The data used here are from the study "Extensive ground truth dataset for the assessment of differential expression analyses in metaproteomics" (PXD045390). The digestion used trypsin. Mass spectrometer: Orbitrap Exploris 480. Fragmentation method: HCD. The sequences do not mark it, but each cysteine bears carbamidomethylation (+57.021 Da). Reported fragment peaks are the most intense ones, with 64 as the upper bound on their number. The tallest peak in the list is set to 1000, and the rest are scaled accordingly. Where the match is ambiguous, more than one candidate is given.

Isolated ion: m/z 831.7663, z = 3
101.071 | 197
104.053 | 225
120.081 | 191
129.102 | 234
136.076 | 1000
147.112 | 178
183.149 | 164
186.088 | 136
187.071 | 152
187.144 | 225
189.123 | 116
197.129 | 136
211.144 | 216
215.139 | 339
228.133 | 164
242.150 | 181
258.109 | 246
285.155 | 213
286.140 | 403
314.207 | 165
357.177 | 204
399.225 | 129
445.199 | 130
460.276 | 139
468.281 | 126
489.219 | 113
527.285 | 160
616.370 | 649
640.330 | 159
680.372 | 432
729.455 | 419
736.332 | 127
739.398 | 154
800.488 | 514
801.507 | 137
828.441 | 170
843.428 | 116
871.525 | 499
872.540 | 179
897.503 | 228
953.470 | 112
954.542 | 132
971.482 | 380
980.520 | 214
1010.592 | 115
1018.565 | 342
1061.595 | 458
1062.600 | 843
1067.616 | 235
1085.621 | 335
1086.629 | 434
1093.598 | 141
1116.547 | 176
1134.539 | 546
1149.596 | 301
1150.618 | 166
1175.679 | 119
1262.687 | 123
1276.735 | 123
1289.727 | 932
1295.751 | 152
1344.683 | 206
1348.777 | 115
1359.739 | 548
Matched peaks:
  147.112 y1
  460.276 y4
  616.370 y6
  729.455 y7
  800.488 y8
  871.525 y9
  1018.565 y10
  1149.596 y11
  1262.687 y12
  1359.739 y13
  680.372 y13^2
  187.071 b2
  286.140 b3
  399.225 b4
  527.285 b6
  843.428 b9
  971.482 b10
  1134.539 b11
  1344.683 b13
  129.102 y1-18
  314.207 y3-17
  953.470 b10-18
  183.149 internal PL-28
  211.144 internal PL
  242.150 internal IGA
  357.177 internal GVEA
  489.219 internal PLMM(ox)
  101.071 Q immonium
  104.053 M immonium
  136.076 Y immonium
Peptide: EGVIGATSQQYPLMM(ox)AALGVEAIK [very strong, 98%]
Modified residues: oxidation on M15
Precursor mass error: +4.6 ppm
Explained intensity: 53%
Backbone bonds with an ion: 16 of 23
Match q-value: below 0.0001